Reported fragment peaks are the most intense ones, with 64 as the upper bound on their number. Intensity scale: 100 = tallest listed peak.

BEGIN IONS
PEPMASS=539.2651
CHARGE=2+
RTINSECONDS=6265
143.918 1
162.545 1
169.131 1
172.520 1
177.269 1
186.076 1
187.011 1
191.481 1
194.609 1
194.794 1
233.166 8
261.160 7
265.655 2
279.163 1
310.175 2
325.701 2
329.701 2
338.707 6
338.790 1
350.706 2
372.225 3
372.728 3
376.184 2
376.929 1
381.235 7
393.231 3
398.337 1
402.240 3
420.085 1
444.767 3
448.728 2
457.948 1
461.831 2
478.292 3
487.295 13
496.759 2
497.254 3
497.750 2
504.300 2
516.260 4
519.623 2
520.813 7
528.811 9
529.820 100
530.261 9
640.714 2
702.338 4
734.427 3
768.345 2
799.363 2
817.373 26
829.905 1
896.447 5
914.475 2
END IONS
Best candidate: FLDGTFSKY
Estimated confidence: near certain
Alternative assignments: n/a
PTMs: none
Theoretical neutral mass: 1076.5179 Da
Precursor mass error: -2.1 ppm
Intensity explained: 24%
Source protein: C-C chemokine receptor-like 2 (CCRL2, O00421)
Protein positions: 302-310
Precursor neutral mass: 1076.516 Da
Fragment matches:
mz,ion
233.166,a2
261.160,b2
310.175,y2
376.184,b3
448.728,b8++
530.261,prec-H2O++
702.338,y6
768.345,b7
799.363,y7-H2O
817.373,y7
896.447,b8

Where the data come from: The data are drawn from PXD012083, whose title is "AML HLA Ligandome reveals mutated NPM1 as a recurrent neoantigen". Organism: Homo sapiens. Sample details: material: peripheral blood mononuclear cells; clinical group: acute myeloid leukemia; extract: HLA-bound peptides (immunoprecipitation). Data were acquired on peptides that had not been treated with a protease. Frag. method: CID.